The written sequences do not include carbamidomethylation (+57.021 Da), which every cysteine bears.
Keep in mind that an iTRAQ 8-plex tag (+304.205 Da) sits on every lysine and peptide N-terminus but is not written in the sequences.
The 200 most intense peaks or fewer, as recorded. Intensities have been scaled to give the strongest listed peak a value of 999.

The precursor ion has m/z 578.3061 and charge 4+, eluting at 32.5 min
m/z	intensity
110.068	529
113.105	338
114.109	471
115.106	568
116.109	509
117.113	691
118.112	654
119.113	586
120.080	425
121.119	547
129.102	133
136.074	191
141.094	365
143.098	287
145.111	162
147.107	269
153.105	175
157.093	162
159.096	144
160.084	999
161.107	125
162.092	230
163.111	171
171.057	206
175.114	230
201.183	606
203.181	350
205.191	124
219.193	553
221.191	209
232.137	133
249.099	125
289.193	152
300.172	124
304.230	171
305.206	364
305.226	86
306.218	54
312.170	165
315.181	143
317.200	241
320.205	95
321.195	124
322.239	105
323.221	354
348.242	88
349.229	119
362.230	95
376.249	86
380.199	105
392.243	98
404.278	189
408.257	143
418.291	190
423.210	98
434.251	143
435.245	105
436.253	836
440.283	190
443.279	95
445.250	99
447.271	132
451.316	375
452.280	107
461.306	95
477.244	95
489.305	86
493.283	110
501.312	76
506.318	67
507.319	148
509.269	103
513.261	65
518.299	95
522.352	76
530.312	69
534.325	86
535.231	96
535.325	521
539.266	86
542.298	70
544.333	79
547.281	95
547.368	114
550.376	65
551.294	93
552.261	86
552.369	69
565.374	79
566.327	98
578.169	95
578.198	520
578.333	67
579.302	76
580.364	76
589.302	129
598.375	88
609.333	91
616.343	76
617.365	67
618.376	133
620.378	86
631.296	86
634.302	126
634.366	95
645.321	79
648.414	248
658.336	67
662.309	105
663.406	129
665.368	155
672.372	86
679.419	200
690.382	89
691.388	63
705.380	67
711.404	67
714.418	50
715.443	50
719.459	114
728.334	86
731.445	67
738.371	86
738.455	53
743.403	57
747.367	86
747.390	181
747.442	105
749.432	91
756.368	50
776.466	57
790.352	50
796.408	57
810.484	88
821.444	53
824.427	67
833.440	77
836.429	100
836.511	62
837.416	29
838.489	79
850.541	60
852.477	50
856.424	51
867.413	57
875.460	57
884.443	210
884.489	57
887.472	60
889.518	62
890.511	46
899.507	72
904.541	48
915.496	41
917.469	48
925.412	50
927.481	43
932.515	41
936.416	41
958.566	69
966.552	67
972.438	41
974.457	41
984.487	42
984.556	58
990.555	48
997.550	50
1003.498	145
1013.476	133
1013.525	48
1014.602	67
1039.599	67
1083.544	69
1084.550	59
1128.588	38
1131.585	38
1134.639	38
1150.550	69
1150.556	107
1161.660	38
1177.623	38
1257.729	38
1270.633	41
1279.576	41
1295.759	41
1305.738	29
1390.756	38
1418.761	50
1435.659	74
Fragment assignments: y4 535.231 | y5 +V 634.302 | y6 +L 747.390 | y7 +H 884.443 | y8 +E 1013.476 | y9 +H 1150.556 | y10 +E 1279.576 | y12 +GV 1435.659 | b1 +M 436.253 | b2 +V 535.325 | b3 +L 648.414 | b4 +A 719.459 | b5 +G 776.466 | y7-NH3 867.413 | y10-H2O²⁺ 631.296 | a1 408.257 | a2 507.319 | reporter ion 113.105 | reporter ion 114.109 | reporter ion 115.106 | reporter ion 116.109 | reporter ion 117.113 | reporter ion 118.112 | reporter ion 119.113 | reporter ion 121.119
Proposed peptide: MVLAGVGVEHEHLVECAR
Posterior probability: 0.99
Chemical formula: C92[13C]7H164N29[15N]O29S2
Precursor mass error: +1.1 ppm
Share of listed intensity explained: 28%
Bonds covered: 13 of 17
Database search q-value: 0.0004
Organism: Mus musculus
Neutral mass: 2309.195 Da

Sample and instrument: Organism: Mus musculus. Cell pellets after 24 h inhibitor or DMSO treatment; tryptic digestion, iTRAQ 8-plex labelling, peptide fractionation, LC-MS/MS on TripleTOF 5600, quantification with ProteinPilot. Conditions of this sample: material: cultured fibroblast cells; time: 24 h treatment; medium: DMEM with 10% fetal bovine serum; mixed in run: normal NIH-3T3 and Ras-transformed NIH-3T3 cells treated with vehicle (DMSO), geldanamycin, PU-H71 or pochoxime A. The proteins had been digested by trypsin. MS used: TripleTOF 5600.